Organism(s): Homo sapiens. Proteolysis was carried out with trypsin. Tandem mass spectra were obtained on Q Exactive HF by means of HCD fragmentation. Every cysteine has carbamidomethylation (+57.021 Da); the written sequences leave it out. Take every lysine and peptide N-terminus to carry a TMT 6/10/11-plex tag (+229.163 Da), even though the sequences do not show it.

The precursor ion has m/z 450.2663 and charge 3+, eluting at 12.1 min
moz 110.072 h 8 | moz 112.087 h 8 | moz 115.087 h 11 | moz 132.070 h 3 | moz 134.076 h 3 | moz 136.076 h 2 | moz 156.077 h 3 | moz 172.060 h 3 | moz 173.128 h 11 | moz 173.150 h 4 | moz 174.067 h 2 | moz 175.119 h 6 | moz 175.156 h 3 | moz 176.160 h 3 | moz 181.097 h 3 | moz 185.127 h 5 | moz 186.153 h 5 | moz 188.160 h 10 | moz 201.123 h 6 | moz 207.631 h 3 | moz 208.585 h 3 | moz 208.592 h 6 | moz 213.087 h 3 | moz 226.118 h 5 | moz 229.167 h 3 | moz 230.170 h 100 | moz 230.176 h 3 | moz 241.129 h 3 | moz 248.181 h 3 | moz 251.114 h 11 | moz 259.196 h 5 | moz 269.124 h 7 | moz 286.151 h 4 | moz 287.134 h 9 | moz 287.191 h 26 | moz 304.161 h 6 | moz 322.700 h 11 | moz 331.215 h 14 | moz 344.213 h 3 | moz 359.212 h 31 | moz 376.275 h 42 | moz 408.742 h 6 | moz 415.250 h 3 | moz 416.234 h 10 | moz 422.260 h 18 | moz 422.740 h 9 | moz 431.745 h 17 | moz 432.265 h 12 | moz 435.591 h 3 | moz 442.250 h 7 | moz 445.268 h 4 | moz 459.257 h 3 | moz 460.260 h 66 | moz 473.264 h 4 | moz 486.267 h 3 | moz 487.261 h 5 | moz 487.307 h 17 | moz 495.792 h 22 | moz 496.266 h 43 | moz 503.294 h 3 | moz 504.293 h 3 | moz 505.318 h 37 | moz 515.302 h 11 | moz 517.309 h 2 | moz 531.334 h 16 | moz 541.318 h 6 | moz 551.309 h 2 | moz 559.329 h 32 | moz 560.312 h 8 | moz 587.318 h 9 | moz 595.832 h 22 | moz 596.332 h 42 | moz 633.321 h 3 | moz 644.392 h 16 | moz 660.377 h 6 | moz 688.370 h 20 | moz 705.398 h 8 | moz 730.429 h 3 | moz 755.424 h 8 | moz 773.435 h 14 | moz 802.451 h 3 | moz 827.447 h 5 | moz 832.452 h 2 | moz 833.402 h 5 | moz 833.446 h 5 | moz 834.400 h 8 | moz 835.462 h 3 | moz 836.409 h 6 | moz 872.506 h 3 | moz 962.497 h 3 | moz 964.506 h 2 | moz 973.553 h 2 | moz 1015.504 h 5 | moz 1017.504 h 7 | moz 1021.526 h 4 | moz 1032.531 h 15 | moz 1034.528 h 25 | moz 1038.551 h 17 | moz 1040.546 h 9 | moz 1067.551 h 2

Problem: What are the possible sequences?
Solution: ETVEREK
Chance of being right: 99%

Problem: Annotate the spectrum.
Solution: 112.087 -> immonium R-NH3, 230.170 -> intact tag, 322.700 -> y3-NH3 2+, 331.215 -> y3 2+, 359.212 -> b1, 376.275 -> y1, 422.740 -> b5 2+, 432.265 -> a2, 442.250 -> b2-H2O, 445.268 -> y5 2+, 460.260 -> b2, 486.267 -> int. TVER, 487.261 -> b6 2+, 487.307 -> y2-H2O, 495.792 -> y6 2+, 505.318 -> y2, 531.334 -> a3, 541.318 -> b3-H2O, 559.329 -> b3, 644.392 -> y3-NH3, 660.377 -> a4, 688.370 -> b4, 773.435 -> y4-NH3, 827.447 -> b5-NH3, 872.506 -> y5-NH3, 973.553 -> y6-NH3